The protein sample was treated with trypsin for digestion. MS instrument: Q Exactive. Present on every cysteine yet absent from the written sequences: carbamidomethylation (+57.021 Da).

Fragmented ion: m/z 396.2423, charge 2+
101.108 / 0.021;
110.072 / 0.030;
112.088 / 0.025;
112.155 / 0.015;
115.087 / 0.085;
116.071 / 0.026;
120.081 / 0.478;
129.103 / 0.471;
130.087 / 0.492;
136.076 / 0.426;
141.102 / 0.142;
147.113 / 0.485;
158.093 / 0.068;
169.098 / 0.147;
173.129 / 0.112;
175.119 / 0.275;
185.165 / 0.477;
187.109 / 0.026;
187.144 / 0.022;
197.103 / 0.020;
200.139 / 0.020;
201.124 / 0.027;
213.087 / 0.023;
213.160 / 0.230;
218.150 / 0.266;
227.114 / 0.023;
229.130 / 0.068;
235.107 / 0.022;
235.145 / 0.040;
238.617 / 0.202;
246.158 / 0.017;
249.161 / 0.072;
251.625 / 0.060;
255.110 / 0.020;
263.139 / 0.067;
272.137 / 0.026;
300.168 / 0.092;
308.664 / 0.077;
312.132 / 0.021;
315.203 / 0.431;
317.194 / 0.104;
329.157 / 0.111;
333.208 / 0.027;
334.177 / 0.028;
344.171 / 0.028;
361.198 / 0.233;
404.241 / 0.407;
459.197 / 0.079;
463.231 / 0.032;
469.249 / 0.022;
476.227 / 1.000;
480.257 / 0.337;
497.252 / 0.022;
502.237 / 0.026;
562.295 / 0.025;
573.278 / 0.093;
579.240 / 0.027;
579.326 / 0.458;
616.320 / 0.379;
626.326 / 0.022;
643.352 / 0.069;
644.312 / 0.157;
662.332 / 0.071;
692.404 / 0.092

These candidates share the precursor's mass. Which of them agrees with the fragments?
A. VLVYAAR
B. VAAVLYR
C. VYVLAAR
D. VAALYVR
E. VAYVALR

A; VLVYAAR.

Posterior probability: 99%
Matched peaks: 112.09 [imm(R-NH3)], 136.08 [imm(Y)], 158.09 [y1-NH3], 175.12 [y1], 185.17 [a2], 213.16 [b2], 229.13 [y2-NH3], 246.16 [y2], 300.17 [y3-NH3], 317.19 [y3], 334.18 [int. VYA], 463.23 [y4-NH3], 480.26 [y4], 562.30 [y5-NH3], 579.33 [y5], 692.40 [y6]